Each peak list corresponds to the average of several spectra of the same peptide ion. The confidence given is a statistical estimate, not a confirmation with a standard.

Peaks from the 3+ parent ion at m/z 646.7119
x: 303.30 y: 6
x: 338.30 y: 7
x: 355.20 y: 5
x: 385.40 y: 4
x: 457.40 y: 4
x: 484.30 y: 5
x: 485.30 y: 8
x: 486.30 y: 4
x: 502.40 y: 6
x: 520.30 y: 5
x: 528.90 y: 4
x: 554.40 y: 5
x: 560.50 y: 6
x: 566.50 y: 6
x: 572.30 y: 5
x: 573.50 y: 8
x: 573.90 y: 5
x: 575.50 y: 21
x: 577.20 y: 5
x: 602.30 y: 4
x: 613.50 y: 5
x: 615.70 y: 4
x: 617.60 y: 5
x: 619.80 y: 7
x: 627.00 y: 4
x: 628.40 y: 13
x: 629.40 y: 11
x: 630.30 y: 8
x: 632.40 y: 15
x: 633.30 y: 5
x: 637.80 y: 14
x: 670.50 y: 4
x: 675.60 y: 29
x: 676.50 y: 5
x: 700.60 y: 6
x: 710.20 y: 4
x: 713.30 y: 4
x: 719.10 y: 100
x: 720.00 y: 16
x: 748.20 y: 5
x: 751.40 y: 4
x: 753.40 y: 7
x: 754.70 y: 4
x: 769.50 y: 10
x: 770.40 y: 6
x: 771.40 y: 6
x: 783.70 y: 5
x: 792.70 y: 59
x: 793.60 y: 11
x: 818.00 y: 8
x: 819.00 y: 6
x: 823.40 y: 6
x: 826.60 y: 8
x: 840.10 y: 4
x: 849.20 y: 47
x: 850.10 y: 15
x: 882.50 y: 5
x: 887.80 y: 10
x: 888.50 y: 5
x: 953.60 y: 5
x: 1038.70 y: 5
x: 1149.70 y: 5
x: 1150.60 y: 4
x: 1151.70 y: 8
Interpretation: QLLFSVTPVALHPFLQK [99%]
Mods: none; Theoretical neutral mass: 1937.1139 Da; Intensity explained: 55%; Taxon: Schizosaccharomyces pombe; Residues the ladder does not order: Q1-L2, V6-T7, P8-V9, P13-K17
Peaks accounted for:
x: 303.30 y: 6 label: none
x: 338.30 y: 7 label: none
x: 355.20 y: 5 label: b3
x: 385.40 y: 4 label: none
x: 457.40 y: 4 label: none
x: 484.30 y: 5 label: none
x: 485.30 y: 8 label: none
x: 486.30 y: 4 label: none
x: 502.40 y: 6 label: b4
x: 520.30 y: 5 label: none
x: 528.90 y: 4 label: none
x: 554.40 y: 5 label: none
x: 560.50 y: 6 label: none
x: 566.50 y: 6 label: none
x: 572.30 y: 5 label: b5-NH3
x: 573.50 y: 8 label: none
x: 573.90 y: 5 label: none
x: 575.50 y: 21 label: y10 2+
x: 577.20 y: 5 label: none
x: 602.30 y: 4 label: none
x: 613.50 y: 5 label: none
x: 615.70 y: 4 label: none
x: 617.60 y: 5 label: none
x: 619.80 y: 7 label: none
x: 627.00 y: 4 label: none
x: 628.40 y: 13 label: none
x: 629.40 y: 11 label: none
x: 630.30 y: 8 label: none
x: 632.40 y: 15 label: y5
x: 633.30 y: 5 label: y5 isotope
x: 637.80 y: 14 label: none
x: 670.50 y: 4 label: none
x: 675.60 y: 29 label: y12 2+
x: 676.50 y: 5 label: none
x: 700.60 y: 6 label: none
x: 710.20 y: 4 label: none
x: 713.30 y: 4 label: none
x: 719.10 y: 100 label: y13 2+
x: 720.00 y: 16 label: none
x: 748.20 y: 5 label: none
x: 751.40 y: 4 label: y6-H2O
x: 753.40 y: 7 label: none
x: 754.70 y: 4 label: none
x: 769.50 y: 10 label: y6
x: 770.40 y: 6 label: y6 isotope
x: 771.40 y: 6 label: b7-H2O
x: 783.70 y: 5 label: none
x: 792.70 y: 59 label: y14 2+
x: 793.60 y: 11 label: none
x: 818.00 y: 8 label: none
x: 819.00 y: 6 label: none
x: 823.40 y: 6 label: none
x: 826.60 y: 8 label: none
x: 840.10 y: 4 label: none
x: 849.20 y: 47 label: y15 2+
x: 850.10 y: 15 label: none
x: 882.50 y: 5 label: y7
x: 887.80 y: 10 label: b16-H2O 2+
x: 888.50 y: 5 label: none
x: 953.60 y: 5 label: y8
x: 1038.70 y: 5 label: none
x: 1149.70 y: 5 label: y10
x: 1150.60 y: 4 label: y10 isotope
x: 1151.70 y: 8 label: b11-H2O

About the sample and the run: Organism: Schizosaccharomyces pombe. How were the ions fragmented? By CID. Expect fragment mass errors of up to 0.5 m/z.